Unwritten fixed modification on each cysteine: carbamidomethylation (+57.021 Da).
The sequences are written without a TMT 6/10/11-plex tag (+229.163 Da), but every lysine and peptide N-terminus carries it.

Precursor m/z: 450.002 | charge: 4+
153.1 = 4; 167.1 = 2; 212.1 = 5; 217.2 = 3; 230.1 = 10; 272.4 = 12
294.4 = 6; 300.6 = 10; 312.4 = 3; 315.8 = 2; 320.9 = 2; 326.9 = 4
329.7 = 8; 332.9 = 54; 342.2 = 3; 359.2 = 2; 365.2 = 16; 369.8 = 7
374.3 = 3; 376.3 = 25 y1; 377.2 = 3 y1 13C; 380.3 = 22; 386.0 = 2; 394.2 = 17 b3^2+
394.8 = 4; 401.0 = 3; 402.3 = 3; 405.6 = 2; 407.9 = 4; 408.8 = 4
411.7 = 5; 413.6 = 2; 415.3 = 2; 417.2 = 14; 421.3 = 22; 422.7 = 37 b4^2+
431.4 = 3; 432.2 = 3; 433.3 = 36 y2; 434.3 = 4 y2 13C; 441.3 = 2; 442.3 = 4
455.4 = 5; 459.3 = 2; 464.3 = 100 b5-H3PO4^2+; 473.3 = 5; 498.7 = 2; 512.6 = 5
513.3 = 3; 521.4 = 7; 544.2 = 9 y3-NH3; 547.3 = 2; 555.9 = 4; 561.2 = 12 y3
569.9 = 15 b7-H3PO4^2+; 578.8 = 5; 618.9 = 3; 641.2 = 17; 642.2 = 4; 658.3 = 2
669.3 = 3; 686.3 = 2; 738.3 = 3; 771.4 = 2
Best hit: KAEGT[Phospho]PNQGK, almost certain, 99%
Chemical formula: C66[13C]12H133N17[15N]3O25P; Calculated mass: 1795.9802 Da; Share of listed intensity explained: 44%; Backbone bonds with an ion: 5 of 9; Protein match: Ribosome-binding protein 1 (RRBP1, Q9P2E9); Neutral mass: 1795.979 Da

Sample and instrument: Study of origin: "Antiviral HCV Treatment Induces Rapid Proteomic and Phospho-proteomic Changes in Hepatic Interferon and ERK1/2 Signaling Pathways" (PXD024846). Organism(s): Homo sapiens. Sample conditions: material: liver biopsy; clinical group: chronic hepatitis C virus infection; treatment: before and after direct-acting antiviral therapy mixed in TMT plex. Measured on Orbitrap Fusion. Fragment tolerance: 0.5 m/z.